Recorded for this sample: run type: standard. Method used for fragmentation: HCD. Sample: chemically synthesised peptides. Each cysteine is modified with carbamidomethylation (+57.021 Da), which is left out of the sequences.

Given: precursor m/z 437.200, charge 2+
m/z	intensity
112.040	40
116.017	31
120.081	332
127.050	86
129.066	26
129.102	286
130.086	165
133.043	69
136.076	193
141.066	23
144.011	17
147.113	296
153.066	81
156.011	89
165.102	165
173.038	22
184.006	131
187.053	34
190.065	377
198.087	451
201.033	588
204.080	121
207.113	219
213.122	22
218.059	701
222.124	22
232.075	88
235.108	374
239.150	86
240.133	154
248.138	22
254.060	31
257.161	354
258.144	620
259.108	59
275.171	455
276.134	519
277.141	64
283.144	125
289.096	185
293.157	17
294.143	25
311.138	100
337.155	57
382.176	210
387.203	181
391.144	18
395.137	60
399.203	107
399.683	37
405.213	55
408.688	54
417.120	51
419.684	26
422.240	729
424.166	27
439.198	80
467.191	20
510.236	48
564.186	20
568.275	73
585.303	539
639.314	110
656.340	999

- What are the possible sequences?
  GCAYFQK
Probability correct: 99%

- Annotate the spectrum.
  * 120.081 = F immonium
* 129.102 = y1-H2O
* 130.086 = y1-NH3
* 133.043 = C(cam) immonium
* 136.076 = Y immonium
* 147.113 = y1
* 190.065 = a2
* 204.080 = int(CA-CO)
* 207.113 = int(AY-CO)
* 218.059 = b2
* 232.075 = int(CA)
* 235.108 = int(AY)
* 248.138 = int(FQ-CO)
* 257.161 = y2-H2O
* 258.144 = y2-NH3
* 275.171 = y2
* 276.134 = int(FQ)
* 283.144 = int(YF-CO)
* 289.096 = b3
* 293.157 = y4 2+
* 311.138 = int(YF)
* 382.176 = int(AYF)
* 395.137 = int(CAY)
* 405.213 = y3-NH3
* 408.688 = y6 2+
* 422.240 = y3
* 439.198 = int(YFQ)
* 510.236 = int(AYFQ)
* 568.275 = y4-NH3
* 585.303 = y4
* 639.314 = y5-NH3
* 656.340 = y5

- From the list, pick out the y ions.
  y1, y2, y3, y4, y5 and y6.

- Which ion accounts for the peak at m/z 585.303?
  Assignment for m/z 585.303: y4, i.e. the last 4 residues (YFQK), charge 1+.

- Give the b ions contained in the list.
  b2 and b3.